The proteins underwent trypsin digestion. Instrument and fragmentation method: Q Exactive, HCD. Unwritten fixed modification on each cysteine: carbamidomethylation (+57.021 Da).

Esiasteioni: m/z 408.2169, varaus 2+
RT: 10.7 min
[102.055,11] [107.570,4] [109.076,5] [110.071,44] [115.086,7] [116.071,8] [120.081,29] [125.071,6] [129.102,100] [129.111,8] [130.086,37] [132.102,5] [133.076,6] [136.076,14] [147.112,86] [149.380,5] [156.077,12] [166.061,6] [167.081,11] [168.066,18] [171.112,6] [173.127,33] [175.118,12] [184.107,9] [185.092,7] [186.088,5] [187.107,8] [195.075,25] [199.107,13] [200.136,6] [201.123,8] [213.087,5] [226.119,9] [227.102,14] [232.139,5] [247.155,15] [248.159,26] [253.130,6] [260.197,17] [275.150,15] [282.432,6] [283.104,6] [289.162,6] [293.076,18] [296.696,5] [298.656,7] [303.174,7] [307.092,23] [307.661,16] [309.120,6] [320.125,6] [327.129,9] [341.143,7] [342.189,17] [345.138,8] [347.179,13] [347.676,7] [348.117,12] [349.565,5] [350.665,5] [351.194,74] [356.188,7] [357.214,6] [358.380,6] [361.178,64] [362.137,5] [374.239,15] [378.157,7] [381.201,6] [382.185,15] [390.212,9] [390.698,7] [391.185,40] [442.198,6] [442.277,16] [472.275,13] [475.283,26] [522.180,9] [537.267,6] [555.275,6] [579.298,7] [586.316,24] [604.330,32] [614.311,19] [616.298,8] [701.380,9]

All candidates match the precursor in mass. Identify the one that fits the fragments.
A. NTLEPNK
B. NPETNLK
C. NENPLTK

B, peptide NPETNLK. The b and y ion matches total 4 for A, 9 for B and 4 for C.

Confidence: very strong
Identified fragments: 129.102 is y(1)-H2O, 147.112 is y(1), 351.194 is y(6)++, 130.086 is y(1)-NH3, 604.330 is y(5), 475.283 is y(4), 195.075 is b(2)-NH3, 586.316 is y(5)-H2O, 260.197 is y(2), 342.189 is y(6)-H2O++, 374.239 is y(3), 102.055 is immonium E, 327.129 is internal ETN-H2O, 184.107 is a(2), 701.380 is y(6), 345.138 is internal ETN, 341.143 is b(3), 555.275 is internal PETNL, 442.198 is b(4), 357.214 is y(3)-NH3